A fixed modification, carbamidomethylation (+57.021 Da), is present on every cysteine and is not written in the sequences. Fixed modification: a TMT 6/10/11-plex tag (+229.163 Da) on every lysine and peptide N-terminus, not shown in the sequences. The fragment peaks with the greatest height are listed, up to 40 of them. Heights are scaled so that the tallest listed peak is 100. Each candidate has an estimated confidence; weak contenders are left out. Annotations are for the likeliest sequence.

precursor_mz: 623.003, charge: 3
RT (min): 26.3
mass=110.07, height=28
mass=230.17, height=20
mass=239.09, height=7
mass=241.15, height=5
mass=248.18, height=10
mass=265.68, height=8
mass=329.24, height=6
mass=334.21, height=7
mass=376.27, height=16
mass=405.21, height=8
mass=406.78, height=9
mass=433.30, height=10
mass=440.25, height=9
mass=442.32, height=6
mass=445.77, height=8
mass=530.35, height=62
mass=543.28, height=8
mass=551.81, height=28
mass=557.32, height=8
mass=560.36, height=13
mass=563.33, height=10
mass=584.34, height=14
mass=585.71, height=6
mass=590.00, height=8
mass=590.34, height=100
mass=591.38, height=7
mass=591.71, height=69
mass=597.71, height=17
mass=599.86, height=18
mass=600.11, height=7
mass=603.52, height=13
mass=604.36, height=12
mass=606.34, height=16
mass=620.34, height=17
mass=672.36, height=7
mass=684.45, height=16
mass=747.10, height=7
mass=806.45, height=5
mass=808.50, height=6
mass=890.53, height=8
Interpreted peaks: 590.34 parent-H3PO4+++; 530.35 y3; 551.81 b8-H3PO4++; 110.07 imm. H; 230.17 intact tag; 620.34 b9-H3PO4++; 376.27 y1; 684.45 b4; 433.30 y2; 440.25 y6++; 890.53 b6-H3PO4; 543.28 b7++; 265.68 y3++; 445.77 b6-H3PO4++; 334.21 y4++; 329.24 b1; 442.32 b2
Likeliest peptide: VLLEHS[Phospho]PDHPGK - very strong
Formula: C75[13C]8H134N19[15N]2O25P
Theoretical neutral mass: 1865.9806 Da
Share of listed intensity explained: 56%
Backbone bonds with an ion: 9 of 11
Protein: Transcriptional regulator Kaiso isoform X1 (zbtb33, A0ACD6B5A9)
Location: 307-318
Protein's organism: Danio rerio
Observed mass: 1865.987 Da

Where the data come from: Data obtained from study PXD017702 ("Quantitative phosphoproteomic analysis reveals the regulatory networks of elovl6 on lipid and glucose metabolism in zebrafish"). Sample from Danio rerio. The digestion used trypsin. The fragmentation method was HCD, and the measurements were made on Q Exactive Plus.